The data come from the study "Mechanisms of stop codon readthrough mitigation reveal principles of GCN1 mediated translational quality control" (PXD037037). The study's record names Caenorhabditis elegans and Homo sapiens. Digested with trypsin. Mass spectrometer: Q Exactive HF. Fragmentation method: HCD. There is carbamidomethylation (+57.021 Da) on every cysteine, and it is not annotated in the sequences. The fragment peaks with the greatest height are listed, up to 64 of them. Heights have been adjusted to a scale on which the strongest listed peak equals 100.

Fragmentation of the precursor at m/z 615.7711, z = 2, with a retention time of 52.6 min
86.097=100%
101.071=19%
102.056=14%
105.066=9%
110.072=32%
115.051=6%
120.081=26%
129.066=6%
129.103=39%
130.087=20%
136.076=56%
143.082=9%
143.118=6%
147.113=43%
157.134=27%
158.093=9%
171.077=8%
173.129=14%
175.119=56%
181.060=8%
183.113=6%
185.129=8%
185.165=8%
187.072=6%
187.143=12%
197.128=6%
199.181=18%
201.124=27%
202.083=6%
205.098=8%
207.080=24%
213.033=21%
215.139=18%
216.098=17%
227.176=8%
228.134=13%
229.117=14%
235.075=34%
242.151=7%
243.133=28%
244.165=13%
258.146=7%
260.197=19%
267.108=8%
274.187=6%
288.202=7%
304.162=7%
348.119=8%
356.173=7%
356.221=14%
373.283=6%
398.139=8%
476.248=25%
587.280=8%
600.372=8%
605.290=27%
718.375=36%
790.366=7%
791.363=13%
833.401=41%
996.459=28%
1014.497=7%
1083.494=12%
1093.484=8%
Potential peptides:
#1 M[Oxidation]SYDLETAER (0.99)
Modified residues: oxidation on M1; Chemical formula: C50H79N13O21S; Protein match: V-type proton ATPase 16 kDa proteolipid subunit c 2 (vha-2, C0HLB3); Observed mass: 1229.528 Da; Residues the ladder does not order: T7-A8
Fragment annotation:
* 86.097 = imm(L/I)
* 175.119 = y1
* 136.076 = imm(Y)
* 833.401 = y7
* 718.375 = y6
* 235.075 = b2
* 996.459 = y8
* 243.133 = LE internal
* 605.290 = y5
* 201.124 = DL-CO internal
* 476.248 = y4
* 207.080 = a2
* 215.139 = LE-CO internal
* 102.056 = imm(E)
* 229.117 = DL internal
* 1083.494 = y9
* 158.093 = y1-NH3
* 398.139 = b3
* 587.280 = y5-H2O
* 171.077 = b2-CH4SO
* 304.162 = y2